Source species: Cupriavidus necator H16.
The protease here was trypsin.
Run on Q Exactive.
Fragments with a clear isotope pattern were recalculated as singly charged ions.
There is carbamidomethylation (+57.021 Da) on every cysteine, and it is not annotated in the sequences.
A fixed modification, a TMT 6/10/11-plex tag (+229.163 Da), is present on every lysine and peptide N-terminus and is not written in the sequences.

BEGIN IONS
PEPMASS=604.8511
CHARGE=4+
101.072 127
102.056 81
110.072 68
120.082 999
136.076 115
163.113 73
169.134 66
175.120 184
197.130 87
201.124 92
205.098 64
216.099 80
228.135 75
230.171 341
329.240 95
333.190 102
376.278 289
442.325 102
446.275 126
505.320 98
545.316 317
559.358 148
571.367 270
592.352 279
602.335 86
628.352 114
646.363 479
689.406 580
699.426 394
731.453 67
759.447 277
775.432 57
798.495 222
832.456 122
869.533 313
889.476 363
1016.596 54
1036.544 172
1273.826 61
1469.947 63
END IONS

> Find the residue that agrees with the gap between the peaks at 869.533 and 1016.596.
They sit 147.063 apart, and that matches phenylalanine (F) (residue mass 147.068).

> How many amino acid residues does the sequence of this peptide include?
Number of residues: 18.

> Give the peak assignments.
immonium Q: 101.07
immonium E: 102.06
immonium F: 120.08
int(VP-CO): 169.13
int(VP): 197.13
int(SQ): 216.10
int(QV): 228.14
whole tag: 230.17
b1: 329.24
y1: 376.28
b2: 442.33
y2: 505.32
b3: 571.37
y3: 592.35
y4: 689.41
b4: 699.43
b5: 798.50
b6: 869.53
b7: 1016.60

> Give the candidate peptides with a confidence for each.
VLEQVAFSQVQIGVPSEK
Confidence: confident, 99%

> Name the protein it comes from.
Negative regulator of sigma24 activity (rseB, Q0K8M7), residues 201 to 218.

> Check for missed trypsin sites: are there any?
None present.